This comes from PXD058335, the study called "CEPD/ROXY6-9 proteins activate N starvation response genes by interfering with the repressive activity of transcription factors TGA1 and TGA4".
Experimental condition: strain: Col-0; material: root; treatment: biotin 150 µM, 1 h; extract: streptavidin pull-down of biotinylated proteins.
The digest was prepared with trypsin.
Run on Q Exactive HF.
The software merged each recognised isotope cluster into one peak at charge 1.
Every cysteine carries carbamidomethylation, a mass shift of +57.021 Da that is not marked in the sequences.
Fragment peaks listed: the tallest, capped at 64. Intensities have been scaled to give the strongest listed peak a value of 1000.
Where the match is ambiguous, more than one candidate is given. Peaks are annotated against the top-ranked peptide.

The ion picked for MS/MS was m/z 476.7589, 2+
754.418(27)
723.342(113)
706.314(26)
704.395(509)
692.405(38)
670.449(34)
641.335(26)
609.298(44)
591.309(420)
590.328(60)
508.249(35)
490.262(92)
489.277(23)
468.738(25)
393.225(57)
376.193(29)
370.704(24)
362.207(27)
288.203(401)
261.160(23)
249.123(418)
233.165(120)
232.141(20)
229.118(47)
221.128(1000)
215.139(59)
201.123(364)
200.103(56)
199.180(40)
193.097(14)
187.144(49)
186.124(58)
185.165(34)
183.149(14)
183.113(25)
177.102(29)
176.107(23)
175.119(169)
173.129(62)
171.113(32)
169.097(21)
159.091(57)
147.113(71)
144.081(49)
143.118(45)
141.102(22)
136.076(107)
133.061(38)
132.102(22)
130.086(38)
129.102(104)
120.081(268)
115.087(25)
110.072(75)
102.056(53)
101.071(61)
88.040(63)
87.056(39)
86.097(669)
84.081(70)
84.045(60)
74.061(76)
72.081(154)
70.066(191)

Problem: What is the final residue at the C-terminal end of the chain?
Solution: Arginine, symbol R.

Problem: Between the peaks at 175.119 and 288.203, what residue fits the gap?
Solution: The gap is 113.084, which matches leucine or isoleucine (L/I), residue mass 113.084.

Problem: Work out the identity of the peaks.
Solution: 221.128 a2+, 86.097 immonium L/I, 704.395 y6+, 591.309 y5+, 249.123 b2+, 288.203 y2+, 201.123 internal-DI-CO, 120.081 immonium F, 175.119 y1+, 233.165 internal-FI-CO, 490.262 y4+, 74.061 a1+, 88.040 immonium D, 215.139 internal-IT, 187.144 internal-IT-CO, 229.118 internal-DI, 362.207 b3+, 261.160 internal-FI

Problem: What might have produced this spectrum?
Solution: TFITSDIR, 95%

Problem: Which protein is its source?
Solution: Transcription initiation factor TFIID subunit 4b (TAF4B, F4K4L7), residues 643 to 650; the same sequence is also encoded elsewhere (other genes: 4).